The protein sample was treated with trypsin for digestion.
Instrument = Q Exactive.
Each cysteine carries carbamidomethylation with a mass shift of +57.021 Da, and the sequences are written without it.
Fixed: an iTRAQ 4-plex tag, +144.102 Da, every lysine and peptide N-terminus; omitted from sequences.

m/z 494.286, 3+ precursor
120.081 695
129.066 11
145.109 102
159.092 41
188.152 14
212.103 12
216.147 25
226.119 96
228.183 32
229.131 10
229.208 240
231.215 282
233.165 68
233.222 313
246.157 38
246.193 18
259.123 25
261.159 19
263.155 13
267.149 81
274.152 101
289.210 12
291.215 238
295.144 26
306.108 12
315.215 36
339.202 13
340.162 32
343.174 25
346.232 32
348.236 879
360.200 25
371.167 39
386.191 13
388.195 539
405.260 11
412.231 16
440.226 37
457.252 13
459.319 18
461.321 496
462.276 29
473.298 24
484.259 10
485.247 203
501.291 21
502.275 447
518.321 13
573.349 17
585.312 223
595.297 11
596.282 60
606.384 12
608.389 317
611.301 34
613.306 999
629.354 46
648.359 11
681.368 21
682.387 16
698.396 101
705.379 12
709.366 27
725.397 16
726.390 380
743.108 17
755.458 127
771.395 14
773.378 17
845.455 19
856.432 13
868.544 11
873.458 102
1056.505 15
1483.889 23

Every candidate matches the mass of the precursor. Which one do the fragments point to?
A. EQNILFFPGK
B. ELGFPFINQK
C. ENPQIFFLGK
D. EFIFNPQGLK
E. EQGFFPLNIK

C, i.e. ENPQIFFLGK. For the b and y ions, the match counts are 3 for A, 2 for B, 12 for C, 4 for D and 2 for E.

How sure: 99%
Peak annotations: [(120.081, "Imm-F"), (145.109, "tag ion"), (212.103, "int NP"), (226.119, "int PQ"), (233.165, "int IF-CO"), (246.157, "a1"), (261.159, "int IF"), (267.149, "int FF-CO"), (274.152, "b1"), (291.215, "y1"), (295.144, "int FF"), (339.202, "int PQI"), (340.162, "int NPQ"), (348.236, "y2"), (360.200, "a2"), (371.167, "b2-NH3"), (388.195, "b2"), (457.252, "a3"), (461.321, "y3"), (485.247, "b3"), (585.312, "a4"), (595.297, "b4-H2O"), (596.282, "b4-NH3"), (608.389, "y4"), (613.306, "b4"), (698.396, "a5"), (709.366, "b5-NH3"), (726.390, "b5"), (755.458, "y5"), (856.432, "b6-NH3"), (868.544, "y6"), (873.458, "b6")]